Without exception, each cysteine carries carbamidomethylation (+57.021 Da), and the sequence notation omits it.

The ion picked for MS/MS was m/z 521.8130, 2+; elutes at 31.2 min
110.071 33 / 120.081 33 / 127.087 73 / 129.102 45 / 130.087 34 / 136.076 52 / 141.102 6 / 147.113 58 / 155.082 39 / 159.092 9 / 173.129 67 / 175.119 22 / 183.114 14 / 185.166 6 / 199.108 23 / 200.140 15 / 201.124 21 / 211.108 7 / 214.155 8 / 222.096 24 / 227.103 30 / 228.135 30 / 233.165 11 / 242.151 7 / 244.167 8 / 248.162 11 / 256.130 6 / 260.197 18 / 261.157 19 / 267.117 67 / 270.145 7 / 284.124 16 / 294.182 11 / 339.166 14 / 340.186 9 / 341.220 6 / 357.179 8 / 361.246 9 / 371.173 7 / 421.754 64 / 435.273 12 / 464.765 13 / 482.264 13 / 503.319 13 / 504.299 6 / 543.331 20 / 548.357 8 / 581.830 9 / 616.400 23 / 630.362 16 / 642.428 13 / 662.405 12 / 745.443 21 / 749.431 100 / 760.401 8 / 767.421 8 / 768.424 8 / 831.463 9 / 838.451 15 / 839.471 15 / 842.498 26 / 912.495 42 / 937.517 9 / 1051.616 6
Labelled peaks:
147.113: y1 +K
248.162: y2 +T
361.246: y3 +L
503.319: y5 +AA
616.400: y6 +I
745.443: y7 +E
842.498: y8 +P
421.754: y8^2
201.124: b2 +SI
129.102: y1-H2O
130.087: y1-NH3
183.114: b2-H2O
173.129: a2
340.186: int IPE
482.264: int PEIAA
Hits: {"SIPEIAALTK": "99%"}
Modified residues: none
Formula: C47H83N11O15
Precursor mass error: +4.3 ppm
Matched intensity: 31%
Backbone bonds with an ion: 7 of 9
Measured neutral mass: 1041.611 Da
Likely also present: GPEVQLVAHSPWLK (3+), giving b2 155.082, y2 260.197, b3 284.124, y4 543.331, y5 630.362, y6 767.421

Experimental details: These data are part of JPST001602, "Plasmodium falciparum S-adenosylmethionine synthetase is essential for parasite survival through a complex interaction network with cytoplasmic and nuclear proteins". Sample details: organism: Plasmodium falciparum; strain: NF54; extract: streptavidin pull-down of biotinylated proteins; method: nanoLC-MS/MS Orbitrap Exploris 480 DDA positive mode. Digested with trypsin. Fragmentation method: HCD.